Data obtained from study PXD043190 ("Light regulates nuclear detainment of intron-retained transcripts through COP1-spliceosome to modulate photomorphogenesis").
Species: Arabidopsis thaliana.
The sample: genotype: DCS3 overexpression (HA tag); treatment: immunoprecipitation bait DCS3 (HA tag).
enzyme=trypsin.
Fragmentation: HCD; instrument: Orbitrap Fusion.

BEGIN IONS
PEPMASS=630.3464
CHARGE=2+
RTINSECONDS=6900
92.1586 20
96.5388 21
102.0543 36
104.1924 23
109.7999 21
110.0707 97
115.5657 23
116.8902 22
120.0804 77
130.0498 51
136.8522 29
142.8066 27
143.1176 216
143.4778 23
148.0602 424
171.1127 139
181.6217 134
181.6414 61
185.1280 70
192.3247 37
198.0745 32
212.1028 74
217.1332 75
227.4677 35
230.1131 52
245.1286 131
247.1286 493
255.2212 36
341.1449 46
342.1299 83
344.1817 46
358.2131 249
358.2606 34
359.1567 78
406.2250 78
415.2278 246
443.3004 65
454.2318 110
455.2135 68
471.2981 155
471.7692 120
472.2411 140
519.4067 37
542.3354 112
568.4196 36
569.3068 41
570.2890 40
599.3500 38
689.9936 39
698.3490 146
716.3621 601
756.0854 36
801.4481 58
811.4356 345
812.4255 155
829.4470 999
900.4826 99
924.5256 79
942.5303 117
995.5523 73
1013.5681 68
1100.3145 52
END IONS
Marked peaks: 829.4470 is b7, 716.3621 is b6, 247.1286 is y2, 148.0602 is y1, 811.4356 is b7-H2O, 358.2131 is internal LPF, 143.1176 is internal AV-CO, 812.4255 is b7-NH3, 471.2981 is internal LPFL, 698.3490 is b6-H2O, 472.2411 is b4, 171.1127 is internal AV, 245.1286 is internal PF, 942.5303 is b8, 542.3354 is internal PFLLA, 454.2318 is b4-H2O, 342.1299 is b3-NH3, 924.5256 is b8-H2O, 359.1567 is b3, 120.0804 is imm F, 217.1332 is internal PF-CO, 212.1028 is b2-H2O, 995.5523 is b9-H2O, 185.1280 is internal LA, 455.2135 is b4-NH3, 1013.5681 is b9, 801.4481 is a7, 230.1131 is b2, 130.0498 is y1-H2O, 341.1449 is b3-H2O, 344.1817 is internal TEL, 102.0543 is imm E
Top hit: QTELPFLLAVE
Certainty: near certain
Not ruled out: n/a
PTMs: none
Calculated mass: 1258.6809 Da
Precursor error: -2.1 ppm
Share of listed intensity explained: 78%
Bond coverage: 8 of 10